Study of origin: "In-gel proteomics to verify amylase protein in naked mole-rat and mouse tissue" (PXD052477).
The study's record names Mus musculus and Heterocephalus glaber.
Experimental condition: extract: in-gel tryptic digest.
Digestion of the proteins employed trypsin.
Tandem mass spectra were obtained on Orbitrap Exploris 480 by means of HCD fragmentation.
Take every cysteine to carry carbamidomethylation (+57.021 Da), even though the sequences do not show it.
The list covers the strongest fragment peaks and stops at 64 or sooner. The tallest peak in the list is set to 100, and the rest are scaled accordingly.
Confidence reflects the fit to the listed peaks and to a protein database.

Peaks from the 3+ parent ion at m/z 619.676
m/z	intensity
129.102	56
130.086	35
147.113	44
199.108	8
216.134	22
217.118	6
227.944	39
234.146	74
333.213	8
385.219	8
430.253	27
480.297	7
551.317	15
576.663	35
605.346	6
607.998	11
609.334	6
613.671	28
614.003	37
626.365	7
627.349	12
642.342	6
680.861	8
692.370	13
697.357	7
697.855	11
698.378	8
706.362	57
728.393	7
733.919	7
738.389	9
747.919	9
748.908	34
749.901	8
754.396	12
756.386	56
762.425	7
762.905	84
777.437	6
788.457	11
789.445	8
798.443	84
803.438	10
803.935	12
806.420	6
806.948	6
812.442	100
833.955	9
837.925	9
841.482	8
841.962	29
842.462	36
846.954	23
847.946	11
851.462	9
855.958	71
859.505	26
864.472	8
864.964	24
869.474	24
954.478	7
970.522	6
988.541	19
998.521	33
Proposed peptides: {"EVRLEELEAGRELVSK": 0.99}
Elemental formula: C79H137N23O28; Monoisotopic mass: 1856.0003 Da; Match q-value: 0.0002
Identified fragments: 129.102 is y1-H2O; 130.086 is y1-NH3; 147.113 is y1; 216.134 is y2-H2O; 217.118 is y2-NH3; 234.146 is y2; 333.213 is y3; 385.219 is b3; 430.253 is y8(2+); 480.297 is b4-H2O; 551.317 is y10(2+); 576.663 is y15(3+); 609.334 is b5-H2O; 613.671 is p-H2O(3+); 614.003 is p-NH3(3+); 627.349 is b5; 697.357 is b12-H2O(2+); 697.855 is b12-NH3(2+); 706.362 is b12(2+); 728.393 is y13-NH3(2+); 738.389 is b6-H2O; 754.396 is b13-NH3(2+); 756.386 is b6; 762.905 is b13(2+); 788.457 is y7; 803.438 is b14-H2O(2+); 803.935 is b14-NH3(2+); 812.442 is b14(2+); 841.482 is y8-H2O; 842.462 is y8-NH3; 846.954 is b15-H2O(2+); 851.462 is b7-H2O; 855.958 is b15(2+); 859.505 is y8; 869.474 is b7; 970.522 is y9-H2O; 988.541 is y9; 998.521 is b8